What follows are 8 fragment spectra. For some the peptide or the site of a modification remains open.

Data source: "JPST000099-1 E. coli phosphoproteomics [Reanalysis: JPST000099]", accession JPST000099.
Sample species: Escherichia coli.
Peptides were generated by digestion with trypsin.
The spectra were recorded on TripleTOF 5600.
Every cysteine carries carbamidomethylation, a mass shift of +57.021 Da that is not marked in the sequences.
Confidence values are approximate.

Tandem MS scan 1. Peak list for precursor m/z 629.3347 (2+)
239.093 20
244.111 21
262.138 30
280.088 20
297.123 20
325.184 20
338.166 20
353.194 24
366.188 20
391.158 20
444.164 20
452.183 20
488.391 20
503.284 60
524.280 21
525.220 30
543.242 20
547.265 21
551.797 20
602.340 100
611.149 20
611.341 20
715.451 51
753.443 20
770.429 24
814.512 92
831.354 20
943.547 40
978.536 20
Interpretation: EGQEVIVQIDK, 0.99
Modified residues: none
Formula: C54H92N14O20
Calculated mass: 1256.6612 Da
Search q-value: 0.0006
From protein: Ribonuclease E (rne, P21513)
Observed mass: 1256.655 Da
Explained peaks: y5 at 602.340, y7 at 814.512, y4 at 503.284, y8 at 943.547, b5-H2O at 525.220, y2 at 262.138, b3-H2O at 297.123, b4 at 444.164, b5 at 543.242, b9-H2O at 978.536

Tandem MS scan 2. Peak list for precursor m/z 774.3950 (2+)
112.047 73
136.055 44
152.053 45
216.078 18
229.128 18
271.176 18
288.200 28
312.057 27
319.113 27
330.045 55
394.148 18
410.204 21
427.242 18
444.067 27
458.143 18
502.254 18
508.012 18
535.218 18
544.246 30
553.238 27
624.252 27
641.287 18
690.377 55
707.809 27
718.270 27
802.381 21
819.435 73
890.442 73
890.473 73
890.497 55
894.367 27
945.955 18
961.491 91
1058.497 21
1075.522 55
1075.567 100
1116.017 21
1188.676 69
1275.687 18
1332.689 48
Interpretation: TNGSLNAAEATETLR, 0.99
Modified residues: none
Formula: C62H106N20O26
Calculated mass: 1546.7587 Da
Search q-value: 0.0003
From protein: Penicillin-binding protein activator LpoB (lpoB, P0AB39)
Observed mass: 1546.775 Da
Explained peaks: y9 at 961.491, y8 at 890.442, y7 at 819.435, y6 at 690.377, y10 at 1075.522, y13 at 1332.689, y2 at 288.200, y7-NH3 at 802.381, y10-NH3 at 1058.497, y2-NH3 at 271.176, b7-NH3 at 641.287

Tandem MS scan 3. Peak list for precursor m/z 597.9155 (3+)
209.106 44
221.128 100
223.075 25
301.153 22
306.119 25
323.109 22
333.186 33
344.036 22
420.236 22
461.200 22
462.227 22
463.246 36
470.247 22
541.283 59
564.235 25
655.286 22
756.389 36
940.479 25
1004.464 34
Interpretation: TFT(+79.97)TQETM(+15.99)TNAHSAR, 0.30 / T(+79.97)FTTQETM(+15.99)TNAHSAR, 0.30 / TFTT(+79.97)QETM(+15.99)TNAHSAR, 0.25 / anything else, 0.15
Too few site-determining ions to place the modification firmly.
Observed mass: 1790.725 Da
Explained peaks (first sequence): a2 at 221.128, y5 at 541.283, y7 at 756.389, y9 at 1004.464, y3 at 333.186, y14³⁺ at 564.235, y4 at 470.247

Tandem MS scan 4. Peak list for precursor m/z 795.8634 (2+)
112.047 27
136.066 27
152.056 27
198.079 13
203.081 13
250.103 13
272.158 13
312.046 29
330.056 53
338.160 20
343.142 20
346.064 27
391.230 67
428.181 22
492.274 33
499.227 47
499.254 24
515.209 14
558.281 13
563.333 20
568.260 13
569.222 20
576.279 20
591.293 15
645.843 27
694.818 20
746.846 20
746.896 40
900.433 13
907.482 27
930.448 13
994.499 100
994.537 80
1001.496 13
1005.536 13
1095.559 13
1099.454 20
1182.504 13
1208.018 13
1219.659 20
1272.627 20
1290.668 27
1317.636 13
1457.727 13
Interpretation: AMAS(+79.97)GVSACLATPFK, 0.90
Modified residues: phosphorylation on S4
Formula: C65H108N17O23PS2
Calculated mass: 1589.6983 Da
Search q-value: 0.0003
From protein: 3-oxoacyl-[acyl-carrier-protein] synthase 1 (fabB, P0A953)
Observed mass: 1589.712 Da
Explained peaks: y9 at 994.499, y3 at 391.230, b6-H3PO4 at 499.227, y4 at 492.274, y8 at 907.482, y13-H3PO4 at 1290.668, b4-H3PO4 at 343.142, y13²⁺ at 694.818, b2 at 203.081

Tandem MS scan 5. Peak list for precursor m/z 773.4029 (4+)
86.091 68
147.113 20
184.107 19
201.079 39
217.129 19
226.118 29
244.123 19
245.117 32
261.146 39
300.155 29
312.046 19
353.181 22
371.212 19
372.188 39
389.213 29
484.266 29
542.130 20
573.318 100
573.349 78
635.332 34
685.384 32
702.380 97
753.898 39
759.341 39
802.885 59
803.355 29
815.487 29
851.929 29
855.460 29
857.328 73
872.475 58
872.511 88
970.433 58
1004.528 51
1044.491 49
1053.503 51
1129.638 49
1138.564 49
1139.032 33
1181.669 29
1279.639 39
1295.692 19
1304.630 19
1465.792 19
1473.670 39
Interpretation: VDRS(+79.97)FGDIPLVHGMPFISGIGIEALQNK, 0.90
Modified residues: phosphorylation on S4
Formula: C136H217N36O42PS
Calculated mass: 3089.5409 Da
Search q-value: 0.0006
From protein: PTS system galactitol-specific EIIB component (gatB, P37188)
Observed mass: 3089.582 Da
Explained peaks: y6 at 702.380, b7 at 857.328, y8 at 872.475, b19-H3PO4²⁺ at 1004.528, b19²⁺ at 1053.503, b19-H2O²⁺ at 1044.491, y11 at 1129.638, b21²⁺ at 1138.564, b13 at 1473.670, y3-NH3 at 372.188, b7-H3PO4 at 759.341, internal-PLVHGM at 635.332, y8-NH3 at 855.460, internal-GIE at 300.155, y3 at 389.213, y1 at 147.113

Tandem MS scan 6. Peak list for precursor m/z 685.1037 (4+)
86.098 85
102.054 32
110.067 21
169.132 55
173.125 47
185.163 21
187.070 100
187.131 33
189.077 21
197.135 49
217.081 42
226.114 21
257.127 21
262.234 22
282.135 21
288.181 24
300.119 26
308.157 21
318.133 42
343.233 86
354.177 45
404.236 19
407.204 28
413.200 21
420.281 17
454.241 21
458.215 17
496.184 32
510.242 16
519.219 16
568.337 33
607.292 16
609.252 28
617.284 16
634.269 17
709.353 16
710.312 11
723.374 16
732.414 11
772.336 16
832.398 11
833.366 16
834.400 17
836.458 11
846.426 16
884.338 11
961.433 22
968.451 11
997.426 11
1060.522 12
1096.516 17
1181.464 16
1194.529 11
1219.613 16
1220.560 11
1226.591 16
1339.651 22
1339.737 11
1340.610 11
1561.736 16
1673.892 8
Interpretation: GELVTVSETLQQILENHDYPQPVK, 0.90
Modified residues: none
Formula: C121H193N31O41
Calculated mass: 2736.3970 Da
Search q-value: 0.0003
From protein: 33 kDa chaperonin (hslO, P0A6Y7)
Observed mass: 2736.386 Da
Explained peaks: b2 at 187.070, y3 at 343.233, imm L/I at 86.098, y5 at 568.337, imm E at 102.054, y11 at 1339.651, imm H at 110.067, y7 at 846.426, y21²⁺ at 1219.613, y10 at 1226.591

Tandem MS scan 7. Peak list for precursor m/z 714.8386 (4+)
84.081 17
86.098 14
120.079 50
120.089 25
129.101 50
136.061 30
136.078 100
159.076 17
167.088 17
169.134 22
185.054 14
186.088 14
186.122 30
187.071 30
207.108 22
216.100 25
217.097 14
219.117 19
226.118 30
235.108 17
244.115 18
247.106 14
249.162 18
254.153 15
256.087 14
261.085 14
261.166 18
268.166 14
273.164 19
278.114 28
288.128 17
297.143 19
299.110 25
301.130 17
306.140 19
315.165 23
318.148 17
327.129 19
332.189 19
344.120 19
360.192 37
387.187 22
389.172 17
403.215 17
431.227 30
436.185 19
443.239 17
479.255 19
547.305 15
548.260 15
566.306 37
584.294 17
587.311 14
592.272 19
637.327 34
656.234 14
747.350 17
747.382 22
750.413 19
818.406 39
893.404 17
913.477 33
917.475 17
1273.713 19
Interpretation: DSGKPVYAVGENYSQGQYYLASFANK, 0.90
Modified residues: none
Formula: C129H186N32O42
Calculated mass: 2855.3402 Da
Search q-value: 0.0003
From protein: Protease 4 (sppA, P08395)
Observed mass: 2855.325 Da
Explained peaks: imm Y at 136.078, imm F at 120.079, y1-H2O at 129.101, b8 at 818.406, internal-PVY at 360.192, y6 at 637.327, y8 at 913.477, internal-PVYA at 431.227, y3-NH3 at 315.165, y3 at 332.189, internal-YSQG at 436.185, y4 at 479.255, y7 at 750.413, imm K-NH3 at 84.081, b6 at 584.294, b9 at 917.475, imm L/I at 86.098, b2-H2O at 185.054

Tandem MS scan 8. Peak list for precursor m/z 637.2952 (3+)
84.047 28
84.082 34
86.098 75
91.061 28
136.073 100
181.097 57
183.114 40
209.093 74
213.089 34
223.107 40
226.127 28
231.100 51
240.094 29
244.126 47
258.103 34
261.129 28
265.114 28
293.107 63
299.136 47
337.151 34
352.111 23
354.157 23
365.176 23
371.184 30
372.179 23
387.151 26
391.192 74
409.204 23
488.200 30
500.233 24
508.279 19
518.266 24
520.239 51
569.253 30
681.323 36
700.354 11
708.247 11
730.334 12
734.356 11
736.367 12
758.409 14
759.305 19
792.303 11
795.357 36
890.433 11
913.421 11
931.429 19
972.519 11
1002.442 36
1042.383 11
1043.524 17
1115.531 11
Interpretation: (-17.03)-QPVTEQEIASYYEQNK, 0.90
Modified residues: cyclisation to pyroglutamate on the N-terminus
Formula: C84H124N20O31
Calculated mass: 1908.8741 Da
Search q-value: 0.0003
From protein: Periplasmic chaperone PpiD (ppiD, P0ADY1)
Observed mass: 1908.864 Da
Explained peaks: imm Y at 136.073, imm L/I at 86.098, b2 at 209.093, b4-H2O at 391.192, a2 at 181.097, internal-TE at 231.100, b5-H2O at 520.239, y2-NH3 at 244.126, y5 at 681.323, b7 at 795.357, y8 at 1002.442, imm K-NH3 at 84.082, internal-TE-H2O at 213.089, internal-TEQE at 488.200, internal-EQE at 387.151, internal-EQEI at 500.233, y4 at 518.266, b4 at 409.204, y7 at 931.429, b8-H2O at 890.433, y7-H2O at 913.421, y9 at 1115.531